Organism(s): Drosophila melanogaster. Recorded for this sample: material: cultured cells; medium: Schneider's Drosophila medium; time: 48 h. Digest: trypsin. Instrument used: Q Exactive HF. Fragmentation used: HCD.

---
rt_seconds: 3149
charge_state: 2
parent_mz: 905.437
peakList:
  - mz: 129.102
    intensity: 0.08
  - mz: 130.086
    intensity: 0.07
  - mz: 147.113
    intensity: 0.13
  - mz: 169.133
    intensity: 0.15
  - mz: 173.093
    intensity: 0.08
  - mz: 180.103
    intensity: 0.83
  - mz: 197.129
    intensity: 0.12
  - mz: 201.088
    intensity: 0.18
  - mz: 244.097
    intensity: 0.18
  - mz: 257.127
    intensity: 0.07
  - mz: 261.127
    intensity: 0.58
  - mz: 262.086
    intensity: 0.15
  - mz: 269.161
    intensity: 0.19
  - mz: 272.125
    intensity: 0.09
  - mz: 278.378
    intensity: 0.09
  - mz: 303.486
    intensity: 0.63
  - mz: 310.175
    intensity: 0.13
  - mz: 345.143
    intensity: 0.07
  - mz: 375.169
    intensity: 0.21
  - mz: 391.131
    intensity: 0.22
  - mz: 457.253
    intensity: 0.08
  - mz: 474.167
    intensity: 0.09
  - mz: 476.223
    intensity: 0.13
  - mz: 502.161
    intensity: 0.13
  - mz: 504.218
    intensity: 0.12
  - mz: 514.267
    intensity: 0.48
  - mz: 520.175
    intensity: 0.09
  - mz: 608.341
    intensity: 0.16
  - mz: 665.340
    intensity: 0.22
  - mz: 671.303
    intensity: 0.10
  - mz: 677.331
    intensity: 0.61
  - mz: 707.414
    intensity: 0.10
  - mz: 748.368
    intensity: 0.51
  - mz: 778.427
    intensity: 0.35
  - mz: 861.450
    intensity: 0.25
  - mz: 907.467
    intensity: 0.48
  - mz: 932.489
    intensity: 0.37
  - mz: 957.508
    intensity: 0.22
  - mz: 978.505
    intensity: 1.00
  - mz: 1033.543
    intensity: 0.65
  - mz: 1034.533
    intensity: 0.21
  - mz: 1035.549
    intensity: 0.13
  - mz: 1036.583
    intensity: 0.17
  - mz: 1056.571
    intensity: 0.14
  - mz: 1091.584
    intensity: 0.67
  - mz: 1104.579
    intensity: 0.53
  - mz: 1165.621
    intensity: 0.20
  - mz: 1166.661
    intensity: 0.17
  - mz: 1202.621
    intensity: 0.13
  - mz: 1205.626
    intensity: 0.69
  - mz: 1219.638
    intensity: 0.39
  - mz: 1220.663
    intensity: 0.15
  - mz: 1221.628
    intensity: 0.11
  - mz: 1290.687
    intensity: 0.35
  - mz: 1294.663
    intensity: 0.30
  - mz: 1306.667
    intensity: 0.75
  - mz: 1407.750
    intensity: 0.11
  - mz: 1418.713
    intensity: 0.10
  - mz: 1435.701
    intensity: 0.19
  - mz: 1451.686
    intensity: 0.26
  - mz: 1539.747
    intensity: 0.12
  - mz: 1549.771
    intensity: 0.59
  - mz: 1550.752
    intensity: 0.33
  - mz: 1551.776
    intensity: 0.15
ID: LM(+15.99)NETTATALAYGFYK
Conf.: near certain, 99%
Calculated mass: 1808.8655 Da
Backbone bonds with an ion: 14 of 15
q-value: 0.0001
Taxon: Drosophila melanogaster
Order taken from the database: L1-M2
Assigned peaks: 1306.667 y12 | 1205.626 y11 | 1033.543 y9 | 677.331 y5 | 1549.771 y14 | 261.127 b2 | 1104.579 y10 | 748.368 y6 | 514.267 y4 | 932.489 y8 | 861.450 y7 | 391.131 M(+15.99)NE internal | 375.169 b3 | 1435.701 y13 | 262.086 M(+15.99)N internal | 310.175 y2 | 147.113 y1 | 197.129 b2-CH4SO | 504.218 b4 | 129.102 y1-H2O | 457.253 y3 | 173.093 TA internal | 345.143 NET internal | 130.086 y1-NH3
Probable second peptide in the scan: ANAVSAAAVVPEPYNPLK (2+), giving 257.127 b3 | 957.508 y8 | 1056.571 y9 | 1551.776 b16